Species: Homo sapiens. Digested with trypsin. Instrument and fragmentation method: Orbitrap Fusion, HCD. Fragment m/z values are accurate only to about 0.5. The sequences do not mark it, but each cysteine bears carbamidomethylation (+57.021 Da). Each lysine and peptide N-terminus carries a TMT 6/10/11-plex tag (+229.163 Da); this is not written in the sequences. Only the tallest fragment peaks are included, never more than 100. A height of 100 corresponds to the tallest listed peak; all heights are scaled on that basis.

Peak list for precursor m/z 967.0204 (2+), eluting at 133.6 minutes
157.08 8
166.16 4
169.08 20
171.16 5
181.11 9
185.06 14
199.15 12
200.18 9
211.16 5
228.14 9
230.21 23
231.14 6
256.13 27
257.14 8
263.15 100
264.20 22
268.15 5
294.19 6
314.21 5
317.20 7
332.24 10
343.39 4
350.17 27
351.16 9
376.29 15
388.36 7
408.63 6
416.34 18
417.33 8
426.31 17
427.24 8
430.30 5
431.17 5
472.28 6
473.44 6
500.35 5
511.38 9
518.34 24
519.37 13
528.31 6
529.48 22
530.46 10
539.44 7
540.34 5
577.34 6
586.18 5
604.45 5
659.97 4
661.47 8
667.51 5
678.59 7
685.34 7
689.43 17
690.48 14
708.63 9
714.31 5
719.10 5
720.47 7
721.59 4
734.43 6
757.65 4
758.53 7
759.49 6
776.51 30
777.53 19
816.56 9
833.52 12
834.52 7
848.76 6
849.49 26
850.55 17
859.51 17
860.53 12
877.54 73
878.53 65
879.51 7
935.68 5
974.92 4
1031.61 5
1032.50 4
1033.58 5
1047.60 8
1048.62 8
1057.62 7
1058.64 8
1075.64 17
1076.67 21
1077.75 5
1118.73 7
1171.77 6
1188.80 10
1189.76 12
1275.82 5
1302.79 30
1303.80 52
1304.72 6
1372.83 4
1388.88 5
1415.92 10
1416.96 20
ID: SVLCSTPTINIPASPF - 0.99
Elemental formula: C84[13C]4H142N19[15N]O26S
Calculated mass: 1932.0229 Da
Precursor error: +1.7 ppm
Explained intensity: 44%
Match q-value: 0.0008
Protein: Lymphokine-activated killer T-cell-originated protein kinase (PBK, Q96KB5)
Observed mass: 1932.026 Da
Cleavage: one end was not made by the enzyme
Order taken from the database: P7-T8, P12-A13
Peak labels: 166.16 y1, 263.15 y2, 350.17 y3, 518.34 y5, 317.20 b1, 416.34 b2, 529.48 b3, 689.43 b4, 776.51 b5, 877.54 b6, 1075.64 b8, 1188.80 b9, 1302.79 b10, 1415.92 b11, 332.24 y3-H2O, 500.35 y5-H2O, 511.38 b3-H2O, 758.53 b5-H2O, 859.51 b6-H2O, 1057.62 b8-H2O, 388.36 a2, 661.47 a4, 849.49 a6, 1047.60 a8, 351.16 y3 isotope, 530.46 b3 isotope, 777.53 b5 isotope, 860.53 b6-H2O isotope